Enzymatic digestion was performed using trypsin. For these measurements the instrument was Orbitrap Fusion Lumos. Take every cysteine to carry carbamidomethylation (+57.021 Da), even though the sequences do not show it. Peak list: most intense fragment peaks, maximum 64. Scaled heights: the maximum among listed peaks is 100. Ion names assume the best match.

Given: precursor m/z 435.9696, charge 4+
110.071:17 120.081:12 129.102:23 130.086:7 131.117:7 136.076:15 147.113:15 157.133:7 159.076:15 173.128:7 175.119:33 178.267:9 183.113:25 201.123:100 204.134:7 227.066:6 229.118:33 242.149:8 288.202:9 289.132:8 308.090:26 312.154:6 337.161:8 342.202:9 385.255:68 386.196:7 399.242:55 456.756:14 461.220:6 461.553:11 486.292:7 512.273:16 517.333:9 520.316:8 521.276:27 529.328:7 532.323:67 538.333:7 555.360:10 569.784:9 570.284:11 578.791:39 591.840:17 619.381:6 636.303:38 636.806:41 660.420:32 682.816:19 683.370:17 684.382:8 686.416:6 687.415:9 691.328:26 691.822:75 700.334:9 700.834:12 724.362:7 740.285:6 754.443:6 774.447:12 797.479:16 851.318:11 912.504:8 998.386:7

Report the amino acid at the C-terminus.
Arginine, symbol R.

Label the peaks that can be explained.
175.119: y(1), 288.202: y(2), 385.255: y(3), 532.323: y(4), 660.420: y(5), 797.479: y(6), 399.242: y(6)^2, 912.504: y(7), 456.756: y(7)^2, 521.276: y(8)^2, 578.791: y(9)^2, 386.196: y(9)^3, 636.303: y(10)^2, 700.334: y(11)^2, 229.118: b(2), 342.202: b(3), 512.273: y(8)-18^2, 569.784: y(9)-18^2, 691.328: y(11)-18^2, 691.822: y(11)-17^2, 201.123: a(2), 242.149: internal LQ, 110.071: immonium H, 120.081: immonium F, 570.284: y(9)-18^2+i, 636.806: y(10)^2+i, 700.834: y(11)^2+i

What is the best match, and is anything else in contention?
LDLQDDEDHKFPIR (prob. 0.99)